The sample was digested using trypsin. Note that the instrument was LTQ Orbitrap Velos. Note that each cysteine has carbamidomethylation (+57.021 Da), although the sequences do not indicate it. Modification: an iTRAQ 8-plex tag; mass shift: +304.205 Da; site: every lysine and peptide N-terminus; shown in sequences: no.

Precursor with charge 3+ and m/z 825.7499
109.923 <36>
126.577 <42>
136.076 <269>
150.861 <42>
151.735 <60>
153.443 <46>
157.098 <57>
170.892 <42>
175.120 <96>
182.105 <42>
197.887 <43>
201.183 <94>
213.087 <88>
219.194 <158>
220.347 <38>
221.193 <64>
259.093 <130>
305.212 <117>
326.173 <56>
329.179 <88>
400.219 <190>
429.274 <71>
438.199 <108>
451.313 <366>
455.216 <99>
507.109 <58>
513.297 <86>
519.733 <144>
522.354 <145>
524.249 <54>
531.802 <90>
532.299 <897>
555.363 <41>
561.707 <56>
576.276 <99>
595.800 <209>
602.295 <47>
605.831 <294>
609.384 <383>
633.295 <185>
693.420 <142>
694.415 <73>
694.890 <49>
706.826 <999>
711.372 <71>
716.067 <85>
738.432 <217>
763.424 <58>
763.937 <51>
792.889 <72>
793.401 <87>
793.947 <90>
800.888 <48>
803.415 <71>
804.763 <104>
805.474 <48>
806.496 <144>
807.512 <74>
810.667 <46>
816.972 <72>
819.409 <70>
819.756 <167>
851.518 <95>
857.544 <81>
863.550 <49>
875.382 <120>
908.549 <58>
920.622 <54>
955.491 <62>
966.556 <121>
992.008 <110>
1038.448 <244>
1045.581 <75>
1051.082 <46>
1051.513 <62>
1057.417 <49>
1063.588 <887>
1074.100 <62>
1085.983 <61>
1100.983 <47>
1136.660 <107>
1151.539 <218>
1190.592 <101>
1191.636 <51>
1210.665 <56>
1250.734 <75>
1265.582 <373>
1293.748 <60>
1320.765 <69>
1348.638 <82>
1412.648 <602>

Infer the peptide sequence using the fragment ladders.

Precursor: m/z 825.7499; charge: 3+; neutral mass: 2474.228 Da.

y-ion series, C-terminus onward, starting at 19.018 (water plus a proton):
y1 451.313: +432.295 = K(+304.21)
y2 522.354: +71.041 = A
y3 609.384: +87.030 = S
y4 738.432: +129.048 = E
y5 851.518: +113.086 = L/I
y6 966.556: +115.038 = D
y8 1210.665: +244.109 = a gap, perhaps F + P, or L/I + M
From the final y ion to the full peptide (MH+): 1264.57 = an unread stretch

b ladder, starting at 1.007 for a proton, read from the N-terminus:
b 875.382: +874.375 = an unread stretch
b 1038.448: +163.066 = Y
b 1151.539: +113.091 = L/I
b 1265.582: +114.043 = N
b 1412.648: +147.066 = F

The complement of y 966.556 lies 97.04 from b 1412.648: P

These steps get as far as [874.375]YLNFPDLESAK, leaving the gaps open. L stands for leucine or isoleucine, which have the same mass.

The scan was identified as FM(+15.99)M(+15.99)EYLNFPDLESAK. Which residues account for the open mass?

(+304.21)-FM(+15.99)M(+15.99)E accounts for the 874.375 gap (calc. 874.387).
Calculated mass 2474.232 Da; observed 2474.228 Da.

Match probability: 0.99
Matched peaks: 532.299 y7²⁺, 1063.588 y7, 1412.648 b8, 609.384 y3, 1265.582 b7, 451.313 y1, 605.831 y8²⁺, 136.076 imm(Y), 1038.448 b5, 1151.539 b6, 738.432 y4, 819.756 p-H2O³⁺, 522.354 y2, 966.556 y6, 875.382 b4, 305.212 cleaved tag, 455.216 internal-PDLE, 851.518 y5, 213.087 internal-PD, 1045.581 y7-H2O, 326.173 internal-PDL, 1210.665 y8